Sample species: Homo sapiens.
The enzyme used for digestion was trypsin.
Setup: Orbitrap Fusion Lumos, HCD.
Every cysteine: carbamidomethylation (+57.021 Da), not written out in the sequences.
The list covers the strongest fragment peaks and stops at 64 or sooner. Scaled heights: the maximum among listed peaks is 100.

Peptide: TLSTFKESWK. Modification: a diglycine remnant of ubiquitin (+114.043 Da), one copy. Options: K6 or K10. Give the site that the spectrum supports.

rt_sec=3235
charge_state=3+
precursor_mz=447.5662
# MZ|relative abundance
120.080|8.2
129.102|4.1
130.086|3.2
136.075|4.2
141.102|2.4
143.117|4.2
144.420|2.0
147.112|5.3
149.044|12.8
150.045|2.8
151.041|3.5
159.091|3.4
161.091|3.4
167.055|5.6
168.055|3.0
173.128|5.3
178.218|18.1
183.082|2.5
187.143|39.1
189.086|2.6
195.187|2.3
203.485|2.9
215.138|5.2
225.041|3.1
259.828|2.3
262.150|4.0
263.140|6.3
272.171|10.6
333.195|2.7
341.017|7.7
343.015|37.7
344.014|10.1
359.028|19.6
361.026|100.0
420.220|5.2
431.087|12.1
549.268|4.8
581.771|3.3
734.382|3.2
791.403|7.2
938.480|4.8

With the modification at K6, the peptide reads TLSTFK(gg)ESWK. K6 accounts for y1 at 147.112, y3 at 420.220 and y4 at 549.268, which K10 cannot do.

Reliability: very high, 99%
Fragment matches: immonium F (120.08), y1-H2O (129.10), y1-NH3 (130.09), y1 (147.11), immonium W (159.09), a2 (187.14), b2 (215.14), y2 (333.20), y3 (420.22), y4 (549.27), y5 (791.40), y6 (938.48)